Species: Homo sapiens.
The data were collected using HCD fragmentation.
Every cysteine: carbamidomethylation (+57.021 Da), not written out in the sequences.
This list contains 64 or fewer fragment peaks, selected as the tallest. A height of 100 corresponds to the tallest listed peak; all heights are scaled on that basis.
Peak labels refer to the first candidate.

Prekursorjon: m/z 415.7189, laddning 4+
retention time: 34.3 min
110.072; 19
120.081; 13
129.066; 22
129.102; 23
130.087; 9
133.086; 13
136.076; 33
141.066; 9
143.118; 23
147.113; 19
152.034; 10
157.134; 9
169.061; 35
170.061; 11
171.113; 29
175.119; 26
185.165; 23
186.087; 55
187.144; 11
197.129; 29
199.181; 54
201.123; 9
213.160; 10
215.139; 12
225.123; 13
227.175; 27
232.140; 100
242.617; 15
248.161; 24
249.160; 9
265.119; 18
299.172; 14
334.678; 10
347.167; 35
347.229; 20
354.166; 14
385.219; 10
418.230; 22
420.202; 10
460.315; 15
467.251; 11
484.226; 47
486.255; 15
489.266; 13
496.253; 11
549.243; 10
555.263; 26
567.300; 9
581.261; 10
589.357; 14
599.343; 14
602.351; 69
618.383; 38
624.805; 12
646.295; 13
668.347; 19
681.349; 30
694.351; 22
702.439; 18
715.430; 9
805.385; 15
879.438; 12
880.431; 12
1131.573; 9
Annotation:
110.072 immonium H
143.118 a2
171.113 b2
175.119 y1
232.140 y2
242.617 y4²⁺
299.172 b3
334.678 y6²⁺
347.167 y3
385.219 int. LDR
484.226 y4
555.263 y5
624.805 y11²⁺
668.347 y6
681.349 y12²⁺
880.431 y8
Plausible peptides: {"LGQLDRPPDLAHDGR": "99%"}
Modified residues: none | Formula: C70H114N24O23 | Theoretical neutral mass: 1658.8489 Da | Precursor mass error: -1.4 ppm | Explained intensity: 32% | Organism: Homo sapiens | Precursor neutral mass: 1658.846 Da | Residues the ladder does not order: L1-G2, D5-P7, P8-D9